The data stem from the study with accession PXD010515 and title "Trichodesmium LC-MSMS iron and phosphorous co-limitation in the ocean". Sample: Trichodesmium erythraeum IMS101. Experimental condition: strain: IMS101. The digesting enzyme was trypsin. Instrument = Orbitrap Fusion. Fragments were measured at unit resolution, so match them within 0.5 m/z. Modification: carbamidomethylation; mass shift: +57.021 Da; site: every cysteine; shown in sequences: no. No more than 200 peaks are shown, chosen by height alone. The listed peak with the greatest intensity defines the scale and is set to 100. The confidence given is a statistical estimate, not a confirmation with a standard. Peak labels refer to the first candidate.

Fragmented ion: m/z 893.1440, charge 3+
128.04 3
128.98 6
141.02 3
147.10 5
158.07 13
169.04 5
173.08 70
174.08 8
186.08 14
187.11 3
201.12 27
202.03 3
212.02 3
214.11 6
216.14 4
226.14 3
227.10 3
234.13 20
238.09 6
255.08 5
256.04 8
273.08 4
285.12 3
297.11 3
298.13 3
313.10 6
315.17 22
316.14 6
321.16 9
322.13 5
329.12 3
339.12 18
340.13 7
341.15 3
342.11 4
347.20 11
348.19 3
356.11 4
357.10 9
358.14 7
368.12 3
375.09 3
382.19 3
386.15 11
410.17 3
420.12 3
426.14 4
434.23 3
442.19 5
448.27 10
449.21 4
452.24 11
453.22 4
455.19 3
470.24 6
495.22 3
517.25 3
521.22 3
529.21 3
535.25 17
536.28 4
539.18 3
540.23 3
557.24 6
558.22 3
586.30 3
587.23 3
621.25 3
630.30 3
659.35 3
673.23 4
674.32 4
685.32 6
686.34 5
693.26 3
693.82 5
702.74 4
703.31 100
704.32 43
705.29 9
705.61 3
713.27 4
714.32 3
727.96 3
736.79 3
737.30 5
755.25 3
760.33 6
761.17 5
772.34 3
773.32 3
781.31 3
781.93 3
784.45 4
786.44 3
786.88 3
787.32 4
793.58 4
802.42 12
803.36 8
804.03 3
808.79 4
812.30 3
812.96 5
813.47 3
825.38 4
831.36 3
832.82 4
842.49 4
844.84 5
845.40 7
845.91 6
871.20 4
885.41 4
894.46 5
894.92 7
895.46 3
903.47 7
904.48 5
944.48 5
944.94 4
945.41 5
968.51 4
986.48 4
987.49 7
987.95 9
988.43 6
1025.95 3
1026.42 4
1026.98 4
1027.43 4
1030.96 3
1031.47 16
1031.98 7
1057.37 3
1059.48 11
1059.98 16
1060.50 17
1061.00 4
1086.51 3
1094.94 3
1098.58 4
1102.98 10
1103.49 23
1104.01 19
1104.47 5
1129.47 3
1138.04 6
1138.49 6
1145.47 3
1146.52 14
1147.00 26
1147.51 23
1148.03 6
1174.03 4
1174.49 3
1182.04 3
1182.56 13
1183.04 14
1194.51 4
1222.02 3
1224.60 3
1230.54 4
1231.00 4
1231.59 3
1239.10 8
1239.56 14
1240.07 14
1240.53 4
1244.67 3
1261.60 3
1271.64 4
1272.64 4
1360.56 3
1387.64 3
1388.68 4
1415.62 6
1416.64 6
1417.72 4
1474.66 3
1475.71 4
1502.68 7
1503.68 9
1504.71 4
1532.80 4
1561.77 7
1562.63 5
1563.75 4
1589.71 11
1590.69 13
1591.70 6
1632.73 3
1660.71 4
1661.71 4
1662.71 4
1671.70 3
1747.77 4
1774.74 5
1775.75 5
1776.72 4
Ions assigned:
m/z 147.10: y1
m/z 158.07: b3^2
m/z 173.08: a2
m/z 201.12: b2
m/z 234.13: y2
m/z 297.11: b3-H2O
m/z 315.17: b3
m/z 347.20: y3
m/z 368.12: b4-H2O
m/z 386.15: b4
m/z 448.27: y4
m/z 452.24: y9^2
m/z 455.19: b5-H2O
m/z 517.25: y5-H2O
m/z 535.25: y5
m/z 536.28: y5 M+1
m/z 703.31: y7
m/z 784.45: y8-H2O
m/z 802.42: y8
m/z 903.47: y9
m/z 904.48: y9 M+1
m/z 987.95: b19^2 or y18^2
m/z 1031.47: y10
m/z 1059.98: y20^2
m/z 1103.49: y21^2
m/z 1145.47: b12
m/z 1147.00: y22^2
m/z 1182.56: y23^2
m/z 1194.51: y11
m/z 1239.56: y24^2
m/z 1532.80: y14
Peptide: TVNASSGSSVVRPQLYQTVPASTISK, 99%
Elemental formula: C115H193N33O40; Mass error: +0.7 ppm; Cleavages seen: 16 of 25; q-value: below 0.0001; Protein: Phycobiliprotein ApcE (Tery_2210, Q112Y5); Protein positions: 2-27; Taxon: Trichodesmium erythraeum; Order taken from the database: T1-V2, G7-R12, P13-L15, P20-A21